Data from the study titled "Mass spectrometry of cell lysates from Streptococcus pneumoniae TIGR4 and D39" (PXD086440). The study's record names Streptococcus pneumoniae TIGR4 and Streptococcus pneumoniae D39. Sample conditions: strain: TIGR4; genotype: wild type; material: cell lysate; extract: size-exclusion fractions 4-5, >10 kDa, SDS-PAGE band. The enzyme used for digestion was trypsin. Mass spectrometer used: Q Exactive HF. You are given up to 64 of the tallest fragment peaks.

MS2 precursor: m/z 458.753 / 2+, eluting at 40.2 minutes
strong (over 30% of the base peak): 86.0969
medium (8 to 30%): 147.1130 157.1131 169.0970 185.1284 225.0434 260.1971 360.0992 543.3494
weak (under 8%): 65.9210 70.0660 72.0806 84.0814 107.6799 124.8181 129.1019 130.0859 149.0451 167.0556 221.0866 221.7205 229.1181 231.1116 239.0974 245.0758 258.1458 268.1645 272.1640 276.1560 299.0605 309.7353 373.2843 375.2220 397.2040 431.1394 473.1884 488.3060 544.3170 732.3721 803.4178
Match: LADEDLLK
Chance of being right: 50%
Runners-up: LADEDLIK, 50%
Observed mass: 915.491 Da
Labelled peaks (best match):
| m/z | ion |
|---|---|
| 84.0814 | immonium K-NH3 |
| 86.0969 | immonium L/I |
| 129.1019 | y1-H2O |
| 130.0859 | y1-NH3 |
| 147.1130 | y1 |
| 185.1284 | b2 |
| 229.1181 | int. DL |
| 245.0758 | int. DE |
| 260.1971 | y2 |
| 272.1640 | a3 |
| 373.2843 | y3 |
| 431.1394 | int. ADED |
| 473.1884 | int. DEDL |
| 488.3060 | y4 |
| 732.3721 | y6 |
| 803.4178 | y7 |